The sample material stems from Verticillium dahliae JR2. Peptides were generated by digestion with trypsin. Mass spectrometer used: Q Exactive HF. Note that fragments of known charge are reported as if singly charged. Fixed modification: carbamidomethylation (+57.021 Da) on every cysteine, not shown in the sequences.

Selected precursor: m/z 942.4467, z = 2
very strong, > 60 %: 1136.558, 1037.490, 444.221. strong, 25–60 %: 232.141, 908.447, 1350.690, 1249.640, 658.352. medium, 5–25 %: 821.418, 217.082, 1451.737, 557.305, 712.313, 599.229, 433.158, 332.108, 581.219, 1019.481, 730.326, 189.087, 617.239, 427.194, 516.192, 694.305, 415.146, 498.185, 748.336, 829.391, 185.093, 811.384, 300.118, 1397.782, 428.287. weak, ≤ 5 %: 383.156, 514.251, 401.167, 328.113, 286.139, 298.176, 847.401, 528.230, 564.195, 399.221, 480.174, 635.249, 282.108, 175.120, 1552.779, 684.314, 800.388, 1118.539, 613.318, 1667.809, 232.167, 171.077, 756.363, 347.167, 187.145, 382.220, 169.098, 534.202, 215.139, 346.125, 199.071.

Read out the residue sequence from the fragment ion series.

With m/z 942.4467 and charge 2+, the precursor has a neutral mass of 1882.879 Da.

y ladder from the C-terminus, baseline water + proton = 19.018:
y1 175.120: +156.102 = R
y2 232.141: +57.021 = G
y3 347.167: +115.026 = D
y4 444.221: +97.054 = P
y5 557.305: +113.084 = L/I
y6 658.352: +101.047 = T
y7 821.418: +163.066 = Y
y8 908.447: +87.029 = S
y9 1037.490: +129.043 = E
y10 1136.558: +99.068 = V
y11 1249.640: +113.082 = L/I
y12 1350.690: +101.050 = T
y13 1451.737: +101.047 = T
y14 1552.779: +101.042 = T
y15 1667.809: +115.030 = D
From the final y ion to the full peptide (MH+): 216.08 = a gap that could be D + T, or E + S

b ions in order from the N-terminus, measured from a proton (1.007):
b2 217.082: +216.075 = a gap that could be D + T, or E + S
b3 332.108: +115.026 = D
b4 433.158: +101.050 = T
b5 534.202: +101.044 = T
b6 635.249: +101.047 = T
b7 748.336: +113.087 = L/I
b8 847.401: +99.065 = V

Reading, N- to C-terminus: [216.075 Da]DTTTLVESYTLPDGR (unresolved stretches are given as masses). Mass does not tell L from I, so L stands for either.

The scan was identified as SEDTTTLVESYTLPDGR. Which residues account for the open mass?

216.075: SE, 216.075 by calculation
Its calculated mass is 1882.880 Da, and the precursor gives 1882.879.

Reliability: 99%
Peaks accounted for: 175.120: y1, 232.141: y2, 347.167: y3, 444.221: y4, 557.305: y5, 658.352: y6, 821.418: y7, 908.447: y8, 1037.490: y9, 1136.558: y10, 1249.640: y11, 1350.690: y12, 1451.737: y13, 1552.779: y14, 1667.809: y15, 217.082: b2, 332.108: b3, 433.158: b4, 534.202: b5, 635.249: b6, 748.336: b7, 847.401: b8, 427.194: y4-NH3, 1019.481: y9-H2O, 1118.539: y10-H2O, 199.071: b2-H2O, 415.146: b4-H2O, 516.192: b5-H2O, 617.239: b6-H2O, 730.326: b7-H2O, 829.391: b8-H2O, 189.087: a2, 187.145: internal-TL-CO, 215.139: internal-TL, 328.113: internal-EDT-H2O, 346.125: internal-EDT